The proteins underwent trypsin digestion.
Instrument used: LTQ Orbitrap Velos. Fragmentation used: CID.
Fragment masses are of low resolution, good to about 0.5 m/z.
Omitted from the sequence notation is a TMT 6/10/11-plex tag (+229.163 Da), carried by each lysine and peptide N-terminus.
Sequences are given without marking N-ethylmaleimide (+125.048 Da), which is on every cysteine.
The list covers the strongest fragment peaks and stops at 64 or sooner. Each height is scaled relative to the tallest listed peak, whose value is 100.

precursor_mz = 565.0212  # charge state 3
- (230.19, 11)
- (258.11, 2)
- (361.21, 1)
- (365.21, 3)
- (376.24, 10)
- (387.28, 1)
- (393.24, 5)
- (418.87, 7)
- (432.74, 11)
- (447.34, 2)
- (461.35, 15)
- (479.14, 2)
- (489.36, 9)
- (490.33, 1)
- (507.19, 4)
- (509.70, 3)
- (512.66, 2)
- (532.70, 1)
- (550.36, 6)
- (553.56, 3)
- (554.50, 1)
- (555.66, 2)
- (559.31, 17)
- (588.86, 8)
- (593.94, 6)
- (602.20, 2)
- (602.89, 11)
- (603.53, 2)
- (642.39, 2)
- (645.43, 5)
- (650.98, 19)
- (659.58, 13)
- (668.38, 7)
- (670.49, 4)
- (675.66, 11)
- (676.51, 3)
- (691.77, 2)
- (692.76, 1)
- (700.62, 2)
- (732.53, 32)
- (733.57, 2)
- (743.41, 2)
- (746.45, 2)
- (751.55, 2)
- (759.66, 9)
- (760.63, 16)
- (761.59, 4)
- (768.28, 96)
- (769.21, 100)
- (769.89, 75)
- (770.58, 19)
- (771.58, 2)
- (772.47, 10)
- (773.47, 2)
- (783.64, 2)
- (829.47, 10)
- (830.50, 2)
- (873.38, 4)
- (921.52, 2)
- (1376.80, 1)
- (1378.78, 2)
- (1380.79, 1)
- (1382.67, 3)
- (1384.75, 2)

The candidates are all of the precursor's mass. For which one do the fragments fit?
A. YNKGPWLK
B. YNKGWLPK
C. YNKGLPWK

Option A. b and y ions that find a matching peak: 15 for A, 12 for B and 11 for C.

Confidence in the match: 0.99
Annotated peaks:
365.21,a1+
376.24,y1+
393.24,b1+
432.74,b3++
461.35,b4++
489.36,y2+
490.33,y2+ M+1
507.19,b2+
509.70,b5++
559.31,precursor-H2O+++
602.89,b6++
659.58,b7++
772.47,y4+
773.47,y4+ M+1
829.47,y5+
830.50,y5+ M+1
921.52,b4+